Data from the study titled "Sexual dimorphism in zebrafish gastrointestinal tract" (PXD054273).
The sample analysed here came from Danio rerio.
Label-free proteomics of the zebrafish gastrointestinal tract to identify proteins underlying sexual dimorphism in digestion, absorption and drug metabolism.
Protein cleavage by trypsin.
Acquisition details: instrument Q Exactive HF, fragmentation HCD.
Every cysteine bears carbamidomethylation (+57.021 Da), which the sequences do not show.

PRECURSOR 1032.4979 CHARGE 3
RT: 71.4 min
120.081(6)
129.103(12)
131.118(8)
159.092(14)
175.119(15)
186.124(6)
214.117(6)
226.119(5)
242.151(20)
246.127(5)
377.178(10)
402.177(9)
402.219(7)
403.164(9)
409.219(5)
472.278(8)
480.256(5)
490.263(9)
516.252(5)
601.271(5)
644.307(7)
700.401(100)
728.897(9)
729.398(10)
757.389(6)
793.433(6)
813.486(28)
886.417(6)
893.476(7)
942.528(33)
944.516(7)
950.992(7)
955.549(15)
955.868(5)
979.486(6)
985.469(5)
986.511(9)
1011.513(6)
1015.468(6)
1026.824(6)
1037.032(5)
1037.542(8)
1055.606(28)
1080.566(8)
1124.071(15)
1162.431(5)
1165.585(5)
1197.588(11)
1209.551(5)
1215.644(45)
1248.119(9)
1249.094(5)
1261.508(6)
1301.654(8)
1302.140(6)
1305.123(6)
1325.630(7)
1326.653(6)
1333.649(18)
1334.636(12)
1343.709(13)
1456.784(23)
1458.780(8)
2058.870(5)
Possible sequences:
#1 VSGWGNTM(ox)SSTADSNKLQCLEIPILSDR, 99%
Modifications: oxidation on M8
Mass error: +0.6 ppm
Bonds covered: 20 of 27
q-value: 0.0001
Order not shown by the fragments: V1-W4, S14-K16, P23-I24, S26-D27
Matched peaks:
- y6, 700.401
- y10, 1215.644
- y8, 942.528
- y9, 1055.606
- y7, 813.486
- y12, 1456.784
- int(LQ), 242.151
- y24^2+, 1333.649
- y20^2+, 1124.071
- y1, 175.119
- immonium W, 159.092
- y11, 1343.709
- y21^2+, 1197.588
- y3, 377.178
- y12^2+ iso1, 729.398
- int(CLE), 403.164
- y17^2+, 986.511
- y12^2+, 728.897
- y4, 490.263
- y22^2+, 1248.119
- y24-CH4SO^2+, 1301.654
- y19^2+, 1080.566
- y18^2+ iso1, 1037.542
- y16^2+, 950.992
- y15^2+, 893.476
- y23^2+, 1305.123
- precursor-NH3^3+, 1026.824
- y11-NH3, 1326.653
- y21-CH4SO^2+, 1165.585
- b3-H2O, 226.119
- y18^2+, 1037.032
- b6, 601.271
- int(CLEI), 516.252